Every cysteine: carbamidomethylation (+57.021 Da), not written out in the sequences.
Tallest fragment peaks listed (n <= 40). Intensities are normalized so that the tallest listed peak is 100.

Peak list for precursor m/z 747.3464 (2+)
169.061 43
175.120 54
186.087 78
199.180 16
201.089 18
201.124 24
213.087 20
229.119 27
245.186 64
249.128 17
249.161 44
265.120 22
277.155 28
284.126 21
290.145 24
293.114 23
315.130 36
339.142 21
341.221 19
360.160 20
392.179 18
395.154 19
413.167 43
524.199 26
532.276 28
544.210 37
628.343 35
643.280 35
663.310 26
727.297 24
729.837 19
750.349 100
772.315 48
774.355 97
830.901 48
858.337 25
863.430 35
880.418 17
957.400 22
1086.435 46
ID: GQEPDAEMVEYLI
Estimated confidence: 0.99
Modified residues: none
Chemical formula: C65H100N14O24S
Mass error: +1.8 ppm
Cleavages seen: 7 of 12
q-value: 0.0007
Organism: Homo sapiens
Measured neutral mass: 1492.678 Da
Order taken from the database: G1-Q2, P4-E7
Fragment ions: y2 = 245.186, b2 = 186.087, b3 = 315.130, b7 = 727.297, b8 = 858.337, b9 = 957.400, b10 = 1086.435, b2-NH3 = 169.061, b4-NH3 = 395.154, int PDA = 284.126, int EMV = 360.160, int VEY = 392.179, int EPDA = 413.167, int PDAEM = 544.210, int PDAEMV = 643.280

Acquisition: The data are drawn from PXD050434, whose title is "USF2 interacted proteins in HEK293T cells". Organism of origin: Homo sapiens. Proteolysis: trypsin. These are HCD spectra acquired on Orbitrap Exploris 240.